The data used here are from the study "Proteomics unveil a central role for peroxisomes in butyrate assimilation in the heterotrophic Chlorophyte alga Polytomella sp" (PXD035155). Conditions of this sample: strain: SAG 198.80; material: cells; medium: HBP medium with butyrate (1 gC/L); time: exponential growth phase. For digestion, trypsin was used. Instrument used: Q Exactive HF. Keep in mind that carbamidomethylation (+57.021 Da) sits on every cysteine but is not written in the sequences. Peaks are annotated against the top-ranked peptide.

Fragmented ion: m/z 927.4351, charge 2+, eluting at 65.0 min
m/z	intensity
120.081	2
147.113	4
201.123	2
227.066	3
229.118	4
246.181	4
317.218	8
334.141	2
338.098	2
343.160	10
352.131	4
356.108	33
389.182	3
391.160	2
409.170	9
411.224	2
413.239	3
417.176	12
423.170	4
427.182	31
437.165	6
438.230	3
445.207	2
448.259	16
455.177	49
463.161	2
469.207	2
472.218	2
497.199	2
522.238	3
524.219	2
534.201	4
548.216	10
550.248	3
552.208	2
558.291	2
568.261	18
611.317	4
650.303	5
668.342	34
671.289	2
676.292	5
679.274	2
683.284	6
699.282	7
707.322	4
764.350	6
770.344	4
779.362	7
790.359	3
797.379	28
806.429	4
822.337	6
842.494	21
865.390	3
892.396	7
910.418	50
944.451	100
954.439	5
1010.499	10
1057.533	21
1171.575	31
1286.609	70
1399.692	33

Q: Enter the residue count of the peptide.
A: Residues: 16.

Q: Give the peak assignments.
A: 147.113 y1; 246.181 y2; 317.218 y3; 448.259 y4; 611.317 y5; 668.342 y6; 797.379 y7; 944.451 y8; 1057.533 y9; 1171.575 y10; 1286.609 y11; 1399.692 y12; 227.066 b2; 356.108 b3; 455.177 b4; 568.261 b5; 683.284 b6; 910.418 b8; 338.098 b3-H2O; 437.165 b4-H2O; 550.248 b5-H2O; 892.396 b8-H2O; 427.182 a4; 201.123 internal-EV-CO; 229.118 internal-EV; 334.141 internal-FEG; 343.160 internal-LDN; 352.131 internal-GYM; 423.170 internal-GYMA; 497.199 internal-FEGY; 120.081 immonium F

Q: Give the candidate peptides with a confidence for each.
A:
- (-17.03)-QDEVLDNIFEGYMAVK, 0.99

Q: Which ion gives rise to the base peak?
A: m/z 944.451 = y8; the last 8 residues (FEGYMAVK), charge 1+.

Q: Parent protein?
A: Phosphate acetyltransferase (PPAR00522_LOCUS16379, A0A7S0VCB8, Polytomella parva), residues 108 to 123.

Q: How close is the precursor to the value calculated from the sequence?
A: A theoretical m/z of 927.4349 puts the error at +0.2 ppm.

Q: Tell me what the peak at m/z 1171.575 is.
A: The annotation at m/z 1171.575 is y10, which stands for the last 10 residues (NIFEGYMAVK), charge 1+.